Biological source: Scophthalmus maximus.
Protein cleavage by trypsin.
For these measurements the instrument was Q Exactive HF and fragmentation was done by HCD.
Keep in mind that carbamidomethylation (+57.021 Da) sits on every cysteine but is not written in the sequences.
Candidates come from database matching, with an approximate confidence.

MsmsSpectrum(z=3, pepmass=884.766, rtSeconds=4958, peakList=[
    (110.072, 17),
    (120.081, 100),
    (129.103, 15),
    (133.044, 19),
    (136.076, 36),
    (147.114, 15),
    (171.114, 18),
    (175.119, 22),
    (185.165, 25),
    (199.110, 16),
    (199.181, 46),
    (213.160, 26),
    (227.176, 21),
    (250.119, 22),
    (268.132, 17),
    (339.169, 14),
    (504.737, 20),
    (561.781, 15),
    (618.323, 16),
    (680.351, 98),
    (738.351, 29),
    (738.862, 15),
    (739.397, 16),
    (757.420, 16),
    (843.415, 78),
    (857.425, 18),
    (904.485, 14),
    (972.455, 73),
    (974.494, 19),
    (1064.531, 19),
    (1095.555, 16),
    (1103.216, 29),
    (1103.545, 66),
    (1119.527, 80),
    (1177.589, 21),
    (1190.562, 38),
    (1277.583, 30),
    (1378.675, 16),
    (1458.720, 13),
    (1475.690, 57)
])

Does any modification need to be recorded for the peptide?
Nope.

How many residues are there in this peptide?
Its length is 22 residues.

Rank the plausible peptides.
1) LVTEQSVFCLPTSAFEYPNFFR (confidence 99%)

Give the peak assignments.
Imm-F (120.081), Imm-C(cam) (133.044), Imm-Y (136.076), internal PT-CO (171.114), y1 (175.119), a2 (185.165), internal PT (199.110), b2 (213.160), y5 (680.351), y12++ (738.351), b7-H2O (739.397), y6 (843.415), b8 (904.485), y7 (972.455), y8 (1119.527), b10 (1177.589), y9 (1190.562), y10 (1277.583), y12 (1475.690)

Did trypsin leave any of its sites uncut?
No, none.

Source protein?
Tyrosine aminotransferase (F2P81_006725, A0A6A4T3U5), residues 706 to 727; it is shared, with other genes numbering 1.

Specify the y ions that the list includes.
y1, y5, y6, y7, y8, y9, y10 and y12.